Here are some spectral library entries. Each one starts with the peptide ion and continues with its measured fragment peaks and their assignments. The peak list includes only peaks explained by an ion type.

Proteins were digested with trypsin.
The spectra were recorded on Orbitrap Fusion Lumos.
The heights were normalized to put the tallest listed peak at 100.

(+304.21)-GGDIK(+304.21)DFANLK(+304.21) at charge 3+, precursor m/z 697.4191
305.214 34 intact tag
451.320 100 y1
534.284 38 b3
540.338 6 b5²⁺
564.403 27 y2
597.852 53 b6²⁺
671.386 19 b7²⁺
678.448 24 y3
706.904 27 b8²⁺
722.442 10 y7²⁺
749.482 17 y4
763.928 38 b9²⁺
778.989 19 y8²⁺
820.471 22 b10²⁺
896.553 46 y5
1011.579 15 y6
Estimated probability: 0.99

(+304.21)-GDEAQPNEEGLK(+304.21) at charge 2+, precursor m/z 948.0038
305.213 11 intact tag
451.319 29 y1
477.263 28 b2
578.309 7 a3
606.306 20 b3
621.425 28 y3
677.342 28 b4
750.465 13 y4
777.405 23 a5
787.389 9 b5-H2O
805.401 93 b5
938.994 14 prec-H2O²⁺
1090.603 100 y7
1145.544 14 b8
1274.587 8 b9
1444.686 14 b11
Estimated probability: 0.99

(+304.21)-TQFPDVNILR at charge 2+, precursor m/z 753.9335
175.119 21 y1
305.214 13 intact tag
312.156 7 int PDV
406.262 12 b1
426.197 10 int PDVN
515.329 8 y4
534.318 19 b2
614.397 100 y5
653.394 11 a3
681.385 29 b3
826.477 30 y7
893.470 31 b5
973.541 10 y8
1084.574 6 y9-NH3
1101.600 17 y9
1106.586 11 b7
1332.728 10 b9
Estimated probability: 0.99